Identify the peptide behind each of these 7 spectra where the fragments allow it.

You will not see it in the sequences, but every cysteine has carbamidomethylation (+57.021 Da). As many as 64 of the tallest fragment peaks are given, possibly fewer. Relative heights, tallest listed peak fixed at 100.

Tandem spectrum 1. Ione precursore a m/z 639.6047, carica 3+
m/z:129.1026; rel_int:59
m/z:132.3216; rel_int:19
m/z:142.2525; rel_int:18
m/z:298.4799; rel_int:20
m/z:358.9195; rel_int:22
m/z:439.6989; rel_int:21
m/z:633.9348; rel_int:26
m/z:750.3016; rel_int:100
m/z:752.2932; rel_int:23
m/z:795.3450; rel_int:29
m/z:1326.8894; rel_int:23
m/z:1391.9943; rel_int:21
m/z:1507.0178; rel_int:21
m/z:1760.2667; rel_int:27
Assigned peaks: 750.3016 y6 | 439.6989 y7 2+ +K | 795.3450 b7 | 633.9348 p-NH3 3+
Candidate peptides: {"PSHRSDDEDKPCRACS": "60%"}

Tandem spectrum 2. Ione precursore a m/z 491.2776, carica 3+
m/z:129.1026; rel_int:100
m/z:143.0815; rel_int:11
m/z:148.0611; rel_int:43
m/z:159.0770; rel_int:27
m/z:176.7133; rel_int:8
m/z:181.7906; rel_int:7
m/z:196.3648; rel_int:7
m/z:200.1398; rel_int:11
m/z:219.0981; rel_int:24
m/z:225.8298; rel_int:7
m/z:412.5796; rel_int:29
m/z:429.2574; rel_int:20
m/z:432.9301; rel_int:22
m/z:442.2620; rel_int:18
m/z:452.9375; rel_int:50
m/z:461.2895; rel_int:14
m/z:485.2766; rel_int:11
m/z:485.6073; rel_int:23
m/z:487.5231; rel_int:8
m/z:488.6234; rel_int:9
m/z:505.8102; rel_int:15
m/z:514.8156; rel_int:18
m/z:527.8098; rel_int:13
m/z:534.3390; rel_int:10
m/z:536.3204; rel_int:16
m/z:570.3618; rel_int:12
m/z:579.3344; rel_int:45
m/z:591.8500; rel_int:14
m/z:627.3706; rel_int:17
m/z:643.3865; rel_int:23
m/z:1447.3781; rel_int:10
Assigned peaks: 148.0611 y1 +E | 219.0981 y2 +A | 514.8156 y10 2+ | 579.3344 y11 2+ +E | 643.3865 y12 2+ +K | 429.2574 y12 3+ | 452.9375 y13 3+ +A | 527.8098 b10 2+ | 591.8500 b11 2+ +K | 627.3706 b12 2+ +A | 442.2620 y9-NH3 2+ | 505.8102 y10-H2O 2+ | 159.0770 a2 | 485.2766 p-H2O 3+ | 485.6073 p-NH3 3+ | 143.0815 int. AA | 200.1398 int. AK
Candidate peptides: {"DAKEKARLAAKAAE": "99%"}

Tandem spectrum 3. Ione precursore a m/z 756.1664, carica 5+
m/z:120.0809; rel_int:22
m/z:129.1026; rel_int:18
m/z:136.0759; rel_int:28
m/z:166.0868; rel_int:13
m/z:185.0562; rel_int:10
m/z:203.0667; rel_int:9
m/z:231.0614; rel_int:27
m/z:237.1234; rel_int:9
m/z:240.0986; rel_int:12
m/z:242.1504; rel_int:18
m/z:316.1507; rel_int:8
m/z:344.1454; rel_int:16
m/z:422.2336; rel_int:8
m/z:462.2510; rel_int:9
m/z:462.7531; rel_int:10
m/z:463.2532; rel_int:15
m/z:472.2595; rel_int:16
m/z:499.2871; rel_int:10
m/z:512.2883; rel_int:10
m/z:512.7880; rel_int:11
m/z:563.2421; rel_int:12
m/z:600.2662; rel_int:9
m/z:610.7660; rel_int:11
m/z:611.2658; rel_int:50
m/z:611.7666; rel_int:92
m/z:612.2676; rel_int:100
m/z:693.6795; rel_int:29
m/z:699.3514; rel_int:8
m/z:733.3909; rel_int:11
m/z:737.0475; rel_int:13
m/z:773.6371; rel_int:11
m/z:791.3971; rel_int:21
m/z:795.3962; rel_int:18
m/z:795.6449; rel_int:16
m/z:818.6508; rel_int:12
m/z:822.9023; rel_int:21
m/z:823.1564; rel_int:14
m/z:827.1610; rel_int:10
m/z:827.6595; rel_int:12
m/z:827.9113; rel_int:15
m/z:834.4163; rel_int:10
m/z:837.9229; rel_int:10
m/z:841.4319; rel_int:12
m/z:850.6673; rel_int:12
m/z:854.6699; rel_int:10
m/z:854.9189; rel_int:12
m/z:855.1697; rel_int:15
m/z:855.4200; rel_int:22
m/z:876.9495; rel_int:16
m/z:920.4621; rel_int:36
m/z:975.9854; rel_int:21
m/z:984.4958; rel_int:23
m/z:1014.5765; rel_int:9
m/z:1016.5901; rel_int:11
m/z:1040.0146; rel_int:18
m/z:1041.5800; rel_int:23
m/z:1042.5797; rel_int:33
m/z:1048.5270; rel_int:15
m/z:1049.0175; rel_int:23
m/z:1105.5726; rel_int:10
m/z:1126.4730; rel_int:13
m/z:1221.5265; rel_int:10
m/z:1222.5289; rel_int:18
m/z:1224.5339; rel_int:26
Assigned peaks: 166.0868 y1 +F | 237.1234 y2 +A | 733.3909 y13 2+ | 841.4319 y15 2+ +TD | 876.9495 y16 2+ +A | 920.4621 y17 2+ +S | 984.4958 y18 2+ +Q | 1048.5270 y19 2+ +Q | 699.3514 y19 3+ | 737.0475 y20 3+ +L | 791.3971 y21 3+ +Y | 834.4163 y22 3+ +E | 231.0614 b2 +DD | 344.1454 b3 +L | 600.2662 b5 +QQ | 975.9854 y18-NH3 2+ | 1040.0146 y19-NH3 2+ | 203.0667 a2 | 316.1507 a3 | 120.0809 imm. F | 136.0759 imm. Y
Candidate peptides: {"DDLQQSGKEQFEYLQQSATDKASDLQRSSKQAF": "90%"}

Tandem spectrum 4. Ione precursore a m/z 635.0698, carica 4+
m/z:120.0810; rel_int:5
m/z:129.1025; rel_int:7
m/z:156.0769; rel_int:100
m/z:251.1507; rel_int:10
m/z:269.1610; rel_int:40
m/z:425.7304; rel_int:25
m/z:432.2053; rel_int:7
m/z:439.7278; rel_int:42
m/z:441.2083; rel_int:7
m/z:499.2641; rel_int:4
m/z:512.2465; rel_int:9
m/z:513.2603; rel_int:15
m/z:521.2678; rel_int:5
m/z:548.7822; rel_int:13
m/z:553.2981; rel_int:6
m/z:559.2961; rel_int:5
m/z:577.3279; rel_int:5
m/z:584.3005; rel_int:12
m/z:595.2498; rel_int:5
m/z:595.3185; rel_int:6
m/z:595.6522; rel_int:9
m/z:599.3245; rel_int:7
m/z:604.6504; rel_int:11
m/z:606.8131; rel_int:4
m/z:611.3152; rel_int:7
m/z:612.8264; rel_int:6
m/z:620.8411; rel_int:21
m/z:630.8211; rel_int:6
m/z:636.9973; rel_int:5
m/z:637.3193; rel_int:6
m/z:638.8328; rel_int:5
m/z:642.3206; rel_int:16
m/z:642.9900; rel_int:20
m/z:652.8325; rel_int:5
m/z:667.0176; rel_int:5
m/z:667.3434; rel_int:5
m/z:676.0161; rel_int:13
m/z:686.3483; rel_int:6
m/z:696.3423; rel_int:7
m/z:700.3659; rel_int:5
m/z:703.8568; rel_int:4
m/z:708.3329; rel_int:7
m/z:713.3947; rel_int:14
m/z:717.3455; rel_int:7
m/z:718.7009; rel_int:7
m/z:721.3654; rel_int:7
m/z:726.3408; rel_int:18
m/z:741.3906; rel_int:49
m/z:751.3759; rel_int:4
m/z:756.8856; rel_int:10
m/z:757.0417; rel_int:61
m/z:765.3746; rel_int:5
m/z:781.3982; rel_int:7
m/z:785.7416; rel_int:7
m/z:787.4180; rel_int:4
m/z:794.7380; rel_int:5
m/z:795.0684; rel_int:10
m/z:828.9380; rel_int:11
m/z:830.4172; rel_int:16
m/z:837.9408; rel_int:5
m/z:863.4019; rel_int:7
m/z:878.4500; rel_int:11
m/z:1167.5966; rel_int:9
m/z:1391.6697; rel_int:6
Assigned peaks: 156.0769 y1 +H | 269.1610 y2 +L | 441.2083 y4 +GD | 512.2465 y5 +A | 611.3152 y6 +V | 726.3408 y7 +D | 863.4019 y8 +H | 432.2053 y8 2+ | 721.3654 y13 2+ | 756.8856 y14 2+ +A | 830.4172 y15 2+ +F | 642.3206 b5 | 741.3906 b6 +V | 878.4500 b7 +H | 439.7278 b7 2+ | 513.2603 b8 2+ +F | 548.7822 b9 2+ +A | 1167.5966 b10 +A | 584.3005 b10 2+ | 652.8325 b11 2+ +H | 717.3455 b12 2+ +E | 781.3982 b13 2+ +K | 521.2678 b13 3+ | 837.9408 b14 2+ +L | 604.6504 b15 3+ +H | 642.9900 b16 3+ +D | 676.0161 b17 3+ +V | 718.7009 b19 3+ +AG | 757.0417 b20 3+ +D | 794.7380 b21 3+ +L | 251.1507 y2-H2O | 708.3329 y7-H2O | 828.9380 b14-H2O 2+ | 713.3947 a6 | 630.8211 p-NH3 4+ | 120.0810 imm. F | 795.0684 b21 3+ isotope
Candidate peptides: {"DRIEQVHFAAHEKLHDVAGDLH": "99%"}

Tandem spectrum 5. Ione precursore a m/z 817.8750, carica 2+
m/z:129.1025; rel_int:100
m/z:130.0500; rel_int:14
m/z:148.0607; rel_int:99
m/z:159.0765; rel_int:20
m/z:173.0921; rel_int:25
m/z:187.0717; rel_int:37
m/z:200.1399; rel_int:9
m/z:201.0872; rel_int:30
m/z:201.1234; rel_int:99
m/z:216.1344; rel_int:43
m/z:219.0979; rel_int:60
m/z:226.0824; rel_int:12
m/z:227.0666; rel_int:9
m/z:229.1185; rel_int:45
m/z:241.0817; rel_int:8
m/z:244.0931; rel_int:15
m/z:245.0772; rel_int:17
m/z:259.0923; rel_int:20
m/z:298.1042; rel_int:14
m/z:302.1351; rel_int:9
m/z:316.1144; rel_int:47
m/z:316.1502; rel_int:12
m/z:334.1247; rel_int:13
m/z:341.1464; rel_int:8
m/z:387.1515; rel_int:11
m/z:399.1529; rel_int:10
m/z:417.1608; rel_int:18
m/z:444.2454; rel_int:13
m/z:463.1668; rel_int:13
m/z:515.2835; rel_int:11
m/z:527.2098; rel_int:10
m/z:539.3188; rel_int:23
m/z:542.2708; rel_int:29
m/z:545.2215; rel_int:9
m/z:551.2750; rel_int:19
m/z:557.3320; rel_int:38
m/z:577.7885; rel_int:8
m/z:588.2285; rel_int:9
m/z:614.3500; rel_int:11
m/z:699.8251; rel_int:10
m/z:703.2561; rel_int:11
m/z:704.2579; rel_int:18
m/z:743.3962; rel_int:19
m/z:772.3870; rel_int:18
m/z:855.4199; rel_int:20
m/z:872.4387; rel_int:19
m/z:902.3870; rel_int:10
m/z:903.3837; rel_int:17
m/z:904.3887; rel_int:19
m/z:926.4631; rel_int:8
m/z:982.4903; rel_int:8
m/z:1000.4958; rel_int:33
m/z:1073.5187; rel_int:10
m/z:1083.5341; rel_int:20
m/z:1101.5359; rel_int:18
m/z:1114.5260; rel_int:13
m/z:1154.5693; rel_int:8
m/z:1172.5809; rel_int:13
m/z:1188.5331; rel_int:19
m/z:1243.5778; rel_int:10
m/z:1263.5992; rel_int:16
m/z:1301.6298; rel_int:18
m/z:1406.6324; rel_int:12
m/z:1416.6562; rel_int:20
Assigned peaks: 148.0607 y1 +E | 219.0979 y2 +A | 334.1247 y3 +D | 463.1668 y4 +E | 1406.6324 y13 | 229.1185 b2 +DL | 316.1502 b3 +S | 444.2454 b4 +K | 557.3320 b5 +I | 614.3500 b6 +G | 743.3962 b7 +E | 872.4387 b8 +E | 1000.4958 b9 +Q | 1101.5359 b10 +T | 551.2750 b10 2+ | 1172.5809 b11 +A | 1301.6298 b12 +E | 1416.6562 b13 +D | 130.0500 y1-H2O | 201.0872 y2-H2O | 316.1144 y3-H2O | 539.3188 b5-H2O | 855.4199 b8-NH3 | 982.4903 b9-H2O | 1083.5341 b10-H2O | 542.2708 b10-H2O 2+ | 1154.5693 b11-H2O | 577.7885 b11-H2O 2+ | 699.8251 b13-H2O 2+ | 201.1234 a2 | 159.0765 int. GE-CO | 173.0921 int. TA | 187.0717 int. GE | 216.1344 int. SK | 227.0666 int. ED-H2O | 241.0817 int. EE-H2O | 245.0772 int. ED | 259.0923 int. EE | 302.1351 int. TAE | 387.1515 int. EEQ | 417.1608 int. TAED
Candidate peptides: {"DLSKIGEEQTAEDAE": "99%"}

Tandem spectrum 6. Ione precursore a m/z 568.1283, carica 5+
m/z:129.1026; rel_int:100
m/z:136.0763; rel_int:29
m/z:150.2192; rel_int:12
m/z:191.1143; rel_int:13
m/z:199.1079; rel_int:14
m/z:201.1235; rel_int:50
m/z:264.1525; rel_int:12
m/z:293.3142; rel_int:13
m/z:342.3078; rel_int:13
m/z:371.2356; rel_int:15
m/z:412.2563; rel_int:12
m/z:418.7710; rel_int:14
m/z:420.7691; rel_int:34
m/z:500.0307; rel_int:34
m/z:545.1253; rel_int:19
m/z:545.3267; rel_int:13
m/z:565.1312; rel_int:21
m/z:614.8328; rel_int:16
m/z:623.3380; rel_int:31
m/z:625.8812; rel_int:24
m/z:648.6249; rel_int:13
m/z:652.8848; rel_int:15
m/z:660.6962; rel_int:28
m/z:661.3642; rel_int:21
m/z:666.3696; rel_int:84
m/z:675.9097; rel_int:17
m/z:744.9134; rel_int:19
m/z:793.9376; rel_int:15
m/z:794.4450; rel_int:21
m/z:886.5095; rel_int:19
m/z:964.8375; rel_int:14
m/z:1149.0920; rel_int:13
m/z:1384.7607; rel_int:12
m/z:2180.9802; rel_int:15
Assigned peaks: 623.3380 y11 2+ | 793.9376 y14 2+ +VNK | 666.3696 y18 3+ | 545.1253 y25 5+ | 371.2356 b7 2+ | 420.7691 b8 2+ +V | 625.8812 b12 2+ | 614.8328 y11-NH3 2+ | 199.1079 b4-NH3 2+ | 412.2563 b8-NH3 2+ | 201.1235 a2 | 545.3267 y25 5+ isotope | 794.4450 y14 2+ isotope
Candidate peptides: {"DLKGAKKVPEAIVNKIIRSFKSNHGS": "60%"}

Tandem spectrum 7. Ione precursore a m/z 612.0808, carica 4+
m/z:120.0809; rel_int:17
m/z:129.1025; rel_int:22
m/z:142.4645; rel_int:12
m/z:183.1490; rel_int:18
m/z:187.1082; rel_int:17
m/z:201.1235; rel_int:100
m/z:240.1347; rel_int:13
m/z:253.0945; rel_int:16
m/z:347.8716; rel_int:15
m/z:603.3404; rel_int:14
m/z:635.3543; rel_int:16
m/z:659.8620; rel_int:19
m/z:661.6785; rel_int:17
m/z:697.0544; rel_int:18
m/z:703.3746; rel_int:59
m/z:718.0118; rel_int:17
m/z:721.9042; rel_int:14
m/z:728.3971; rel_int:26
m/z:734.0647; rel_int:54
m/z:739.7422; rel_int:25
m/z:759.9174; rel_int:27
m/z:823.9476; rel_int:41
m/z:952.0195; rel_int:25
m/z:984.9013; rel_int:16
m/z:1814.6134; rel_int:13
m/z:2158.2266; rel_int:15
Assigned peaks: 659.8620 y11 2+ | 703.3746 y12 2+ +S | 759.9174 y13 2+ +I | 823.9476 y14 2+ +Q | 952.0195 y16 2+ +QK | 697.0544 y18 3+ +SV | 739.7422 y19 3+ +Q | 201.1235 a2 | 187.1082 int. SV
Candidate peptides: {"DIQSVQKQISNIESRIESKRS": "90%"}

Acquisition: The sample was taken from Trichoplusia ni. Experimental condition: strain: High Five cells; material: purified recombinant human UBR4/KCMF1/CALM1 complex with copurified insect proteins; extract: HisTrap affinity and size-exclusion purification. Cleavage enzyme: Asp-N. Acquisition: HCD on Orbitrap Exploris 480.